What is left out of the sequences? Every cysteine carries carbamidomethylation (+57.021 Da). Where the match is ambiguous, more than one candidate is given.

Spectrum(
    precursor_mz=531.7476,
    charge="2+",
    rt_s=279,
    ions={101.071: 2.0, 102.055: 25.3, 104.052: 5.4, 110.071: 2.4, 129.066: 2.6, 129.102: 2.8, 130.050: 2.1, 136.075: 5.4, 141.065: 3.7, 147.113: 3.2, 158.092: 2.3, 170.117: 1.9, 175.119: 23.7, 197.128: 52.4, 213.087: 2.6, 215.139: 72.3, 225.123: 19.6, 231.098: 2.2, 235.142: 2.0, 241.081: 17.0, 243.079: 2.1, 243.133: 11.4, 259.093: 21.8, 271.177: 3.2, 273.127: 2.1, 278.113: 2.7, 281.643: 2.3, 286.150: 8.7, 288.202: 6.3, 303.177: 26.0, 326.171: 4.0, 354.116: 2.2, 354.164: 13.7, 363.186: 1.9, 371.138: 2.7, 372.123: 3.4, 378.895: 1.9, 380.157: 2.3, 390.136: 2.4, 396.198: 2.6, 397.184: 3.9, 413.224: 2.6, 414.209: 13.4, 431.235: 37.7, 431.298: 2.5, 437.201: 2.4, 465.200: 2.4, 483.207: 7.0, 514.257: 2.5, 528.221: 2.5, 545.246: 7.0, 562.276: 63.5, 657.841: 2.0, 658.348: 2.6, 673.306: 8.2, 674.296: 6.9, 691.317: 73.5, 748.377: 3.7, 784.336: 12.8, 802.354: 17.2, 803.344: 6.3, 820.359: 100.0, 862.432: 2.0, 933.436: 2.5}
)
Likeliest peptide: ELEEMQQR
Reliability: 99%
Mods: none
Molecular formula: C42H71N13O17S
Theoretical neutral mass: 1061.4812 Da
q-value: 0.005
Explained peaks:
y1	175.119
y2	303.177
y3	431.235
y4	562.276
y4(2+)	281.643
y5	691.317
y6	820.359
y7	933.436
b2	243.133
y1-17	158.092
y2-17	286.150
y3-18	413.224
y3-17	414.209
y4-17	545.246
y4-17(2+)	273.127
y5-18	673.306
y5-17	674.296
y6-18	802.354
b2-18	225.123
b3-18	354.164
b4-18	483.207
a1	102.055
a2	215.139
int(EE-28)	231.098
int(EE-18)	241.081
int(EE)	259.093
imm. Q	101.071
imm. M	104.052

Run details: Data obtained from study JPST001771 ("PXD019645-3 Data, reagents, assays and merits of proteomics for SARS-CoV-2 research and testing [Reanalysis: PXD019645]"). The sample: material: cells. Cleaved with trypsin. Recorded on Orbitrap Fusion Lumos.